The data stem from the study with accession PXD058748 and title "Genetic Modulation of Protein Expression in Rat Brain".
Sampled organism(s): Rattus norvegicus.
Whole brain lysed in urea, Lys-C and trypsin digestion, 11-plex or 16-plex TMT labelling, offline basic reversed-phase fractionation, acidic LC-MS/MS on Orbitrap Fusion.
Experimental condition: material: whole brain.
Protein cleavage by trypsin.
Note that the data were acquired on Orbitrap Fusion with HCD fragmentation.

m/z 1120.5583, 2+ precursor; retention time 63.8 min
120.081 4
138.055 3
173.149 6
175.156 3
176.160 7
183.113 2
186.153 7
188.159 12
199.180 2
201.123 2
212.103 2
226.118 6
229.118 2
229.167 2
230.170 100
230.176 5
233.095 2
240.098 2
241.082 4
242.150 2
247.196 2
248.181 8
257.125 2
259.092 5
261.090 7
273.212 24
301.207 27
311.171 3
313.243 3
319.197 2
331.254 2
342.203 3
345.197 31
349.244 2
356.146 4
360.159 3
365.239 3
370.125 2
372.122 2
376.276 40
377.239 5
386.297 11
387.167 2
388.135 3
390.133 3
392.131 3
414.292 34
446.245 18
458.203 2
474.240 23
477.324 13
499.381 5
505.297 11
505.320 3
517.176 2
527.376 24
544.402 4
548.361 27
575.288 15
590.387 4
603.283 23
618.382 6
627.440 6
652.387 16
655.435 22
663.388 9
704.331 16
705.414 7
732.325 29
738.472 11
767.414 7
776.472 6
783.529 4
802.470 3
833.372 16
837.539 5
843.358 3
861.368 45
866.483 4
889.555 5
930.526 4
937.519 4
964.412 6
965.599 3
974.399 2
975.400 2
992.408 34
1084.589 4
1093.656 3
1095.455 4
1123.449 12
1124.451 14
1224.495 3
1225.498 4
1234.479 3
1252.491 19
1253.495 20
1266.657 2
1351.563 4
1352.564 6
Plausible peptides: {"(+229.16)-DEEEEMMEVLLDATK(+229.16)": "confident"}
Theoretical neutral mass: 2239.1005 Da; Explained intensity: 60%; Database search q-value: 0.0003; Protein match: Tenascin-R (Tnr, Q05546); Residues: 811-825; Precursor neutral mass: 2239.102 Da
Annotation: 230.170: cleaved tag; 342.203: internal EVL; 345.197: b1; 360.159: internal MEV; 370.125: internal EEE-H2O; 372.122: internal EEM-H2O; 376.276: y1; 388.135: internal EEE; 390.133: internal EEM; 392.131: internal EMM; 446.245: a2; 474.240: b2; 477.324: y2; 517.176: internal EEEE; 548.361: y3; 575.288: a3; 603.283: b3; 663.388: y4; 704.331: a4; 732.325: b4; 776.472: y5; 833.372: a5; 843.358: b5-H2O; 861.368: b5; 889.555: y6; 964.412: a6; 974.399: b6-H2O; 975.400: b6-H2O M+1; 992.408: b6; 1095.455: a7; 1123.449: b7; 1124.451: b7 M+1; 1224.495: a8; 1225.498: a8 M+1; 1234.479: b8-H2O; 1252.491: b8; 1253.495: b8 M+1; 1351.563: b9; 1352.564: b9 M+1